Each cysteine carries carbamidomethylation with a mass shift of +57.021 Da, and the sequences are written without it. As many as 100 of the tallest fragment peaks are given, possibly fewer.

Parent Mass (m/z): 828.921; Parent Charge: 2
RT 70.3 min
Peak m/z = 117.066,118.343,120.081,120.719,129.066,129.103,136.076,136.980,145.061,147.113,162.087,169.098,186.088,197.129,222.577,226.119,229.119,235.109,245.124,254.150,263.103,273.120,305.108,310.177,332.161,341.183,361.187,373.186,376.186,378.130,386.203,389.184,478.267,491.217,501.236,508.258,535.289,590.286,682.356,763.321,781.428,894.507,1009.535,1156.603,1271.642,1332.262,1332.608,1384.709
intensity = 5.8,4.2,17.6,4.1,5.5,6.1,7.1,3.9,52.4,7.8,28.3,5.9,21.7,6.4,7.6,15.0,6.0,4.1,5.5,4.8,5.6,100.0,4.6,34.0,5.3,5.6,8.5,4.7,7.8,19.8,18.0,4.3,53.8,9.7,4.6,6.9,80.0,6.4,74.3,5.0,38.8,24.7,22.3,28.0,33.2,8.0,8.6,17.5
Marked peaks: 147.113 is y1+, 310.177 is y2+, 478.267 is y4+, 535.289 is y5+, 682.356 is y6+, 781.428 is y7+, 894.507 is y8+, 1009.535 is y9+, 1156.603 is y10+, 1271.642 is y11+, 1384.709 is y12+, 145.061 is b2+, 273.120 is b3+, 386.203 is b4+, 501.236 is b5+, 763.321 is b7+, 129.103 is y1-H2O+, 117.066 is a2+, 245.124 is a3+, 169.098 is int PA, 186.088 is int GQ, 226.119 is int GPA, 229.119 is int LD, 235.109 is int AY, 263.103 is int DF, 332.161 is int PAY, 373.186 is int FGPA, 376.186 is int LDF, 378.130 is int DFD, 389.184 is int GPAY, 491.217 is int LDFD, 120.081 is immonium F, 136.076 is immonium Y
Interpretation: SGQLDFDIVFGPAYK [high, 99%]
Formula: C78H113N17O23
Theoretical neutral mass: 1655.8195 Da
Share of listed intensity explained: 87%
Observed mass: 1655.827 Da

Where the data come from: Source species: Sordaria macrospora. The sample: genotype: wild type; medium: SWG medium. The protein sample was treated with trypsin for digestion. Data were collected with HCD fragmentation on Q Exactive HF.